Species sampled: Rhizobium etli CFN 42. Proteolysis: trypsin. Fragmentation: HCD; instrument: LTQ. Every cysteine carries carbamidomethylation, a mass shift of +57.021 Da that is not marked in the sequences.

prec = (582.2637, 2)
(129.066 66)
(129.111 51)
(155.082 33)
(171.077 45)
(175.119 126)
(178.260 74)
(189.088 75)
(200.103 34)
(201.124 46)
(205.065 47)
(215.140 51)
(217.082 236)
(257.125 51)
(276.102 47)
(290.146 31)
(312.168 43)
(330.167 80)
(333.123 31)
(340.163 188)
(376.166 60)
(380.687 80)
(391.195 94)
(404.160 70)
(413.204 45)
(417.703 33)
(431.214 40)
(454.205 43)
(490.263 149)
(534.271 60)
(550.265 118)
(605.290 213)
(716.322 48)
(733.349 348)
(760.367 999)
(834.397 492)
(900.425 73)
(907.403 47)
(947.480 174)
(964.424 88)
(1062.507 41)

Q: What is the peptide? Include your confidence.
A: GAAGM(+15.99)PEMLDR
Est. probability: 99%
Also possible: nothing close

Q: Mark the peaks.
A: 129.07 (b2), 175.12 (y1), 200.10 (b3), 257.13 (b4), 276.10 (internal AGM(+15.99)), 290.15 (y2), 340.16 (b5-CH4SO), 376.17 (a5), 380.69 (y6^2+), 404.16 (b5), 454.21 (y7^2+), 534.27 (y4), 550.27 (precursor-CH4SO^2+), 760.37 (y6), 900.43 (y8-CH4SO), 907.40 (y7), 964.42 (y8)
Probable second peptide in the scan: TDLTQDVSER, charge 2, m/z 582.28; its peaks: 217.08 (b2), 330.17 (b3), 391.20 (y3), 431.21 (b4), 490.26 (y4), 605.29 (y5), 733.35 (y6), 834.40 (y7), 947.48 (y8), 1062.51 (y9)